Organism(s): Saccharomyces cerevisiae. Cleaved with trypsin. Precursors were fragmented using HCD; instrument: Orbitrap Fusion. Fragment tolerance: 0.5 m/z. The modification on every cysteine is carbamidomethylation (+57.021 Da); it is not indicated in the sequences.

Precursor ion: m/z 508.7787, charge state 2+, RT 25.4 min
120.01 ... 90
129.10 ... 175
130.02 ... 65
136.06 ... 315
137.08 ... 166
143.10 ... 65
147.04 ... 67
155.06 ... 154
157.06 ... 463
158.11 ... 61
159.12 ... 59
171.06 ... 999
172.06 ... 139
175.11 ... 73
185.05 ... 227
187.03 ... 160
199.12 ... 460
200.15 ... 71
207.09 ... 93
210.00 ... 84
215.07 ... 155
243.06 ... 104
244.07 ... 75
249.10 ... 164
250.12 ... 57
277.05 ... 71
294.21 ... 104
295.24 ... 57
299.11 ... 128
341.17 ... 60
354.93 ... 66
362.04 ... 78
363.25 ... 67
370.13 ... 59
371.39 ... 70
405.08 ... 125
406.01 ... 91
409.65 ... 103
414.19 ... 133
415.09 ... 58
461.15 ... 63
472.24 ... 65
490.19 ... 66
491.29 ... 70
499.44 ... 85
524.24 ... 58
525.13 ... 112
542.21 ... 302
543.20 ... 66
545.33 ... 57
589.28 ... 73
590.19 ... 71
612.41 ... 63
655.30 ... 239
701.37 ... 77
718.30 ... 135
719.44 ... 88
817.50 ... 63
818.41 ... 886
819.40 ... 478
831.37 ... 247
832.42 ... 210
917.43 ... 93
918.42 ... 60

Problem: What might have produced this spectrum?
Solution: VVYIQDSGK[+8.0142] [99%]

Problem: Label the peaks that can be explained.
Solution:
136.06  imm. Y
155.06  y(1)
171.06  a(2)
199.12  b(2)
299.11  y(3)
362.04  b(3)
409.65  y(7)++
414.19  y(4)
524.24  y(5)-H2O
525.13  y(5)-NH3
542.21  y(5)
543.20  y(5) isotope
655.30  y(6)
701.37  b(6)-NH3
718.30  b(6)
818.41  y(7)
819.40  y(7) isotope
917.43  y(8)
918.42  y(8) isotope

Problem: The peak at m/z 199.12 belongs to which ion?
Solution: At m/z 199.12: b(2), corresponding to the first 2 residues (VV), charge 1+.